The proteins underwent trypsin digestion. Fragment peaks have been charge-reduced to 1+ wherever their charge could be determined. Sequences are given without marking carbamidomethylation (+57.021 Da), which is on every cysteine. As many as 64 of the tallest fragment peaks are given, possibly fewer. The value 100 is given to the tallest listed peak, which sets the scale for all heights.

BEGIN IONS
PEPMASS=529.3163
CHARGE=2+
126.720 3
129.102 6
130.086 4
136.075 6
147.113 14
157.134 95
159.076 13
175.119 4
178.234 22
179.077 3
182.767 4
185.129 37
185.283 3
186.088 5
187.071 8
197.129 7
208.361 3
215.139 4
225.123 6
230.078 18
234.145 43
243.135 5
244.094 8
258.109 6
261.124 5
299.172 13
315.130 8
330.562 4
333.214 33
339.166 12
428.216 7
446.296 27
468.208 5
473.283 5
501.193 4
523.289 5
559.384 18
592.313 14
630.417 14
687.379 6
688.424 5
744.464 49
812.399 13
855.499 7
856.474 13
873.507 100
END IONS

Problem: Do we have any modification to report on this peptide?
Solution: None.

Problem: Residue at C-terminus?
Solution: Lysine, written K.

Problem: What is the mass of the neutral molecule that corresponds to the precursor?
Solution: Taking the proton mass 1.00728 off the m/z and then multiplying by 2 gives 1056.618 Da.

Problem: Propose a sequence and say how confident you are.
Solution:
- ALENAIIVSK (near certain)

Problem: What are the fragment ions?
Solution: 873.507 y8; 157.134 a2; 744.464 y7; 234.145 y2; 185.129 b2; 333.214 y3; 446.296 y4; 559.384 y5; 630.417 y6; 147.113 y1; 299.172 int(NAI); 856.474 y8-NH3; 315.130 int(ENA); 244.094 int(EN); 855.499 y8-H2O; 428.216 b4; 129.102 y1-H2O; 225.123 int(LE-H2O); 243.135 int(LE); 186.088 int(NA); 130.086 y1-NH3; 215.139 int(LE-CO)

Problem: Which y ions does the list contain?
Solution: y1, y2, y3, y4, y5, y6, y7 and y8.

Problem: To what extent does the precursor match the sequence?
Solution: The expected m/z is 529.3162, making the error +0.1 ppm.

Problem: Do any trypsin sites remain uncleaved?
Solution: None present.

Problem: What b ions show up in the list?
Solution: b2 and b4.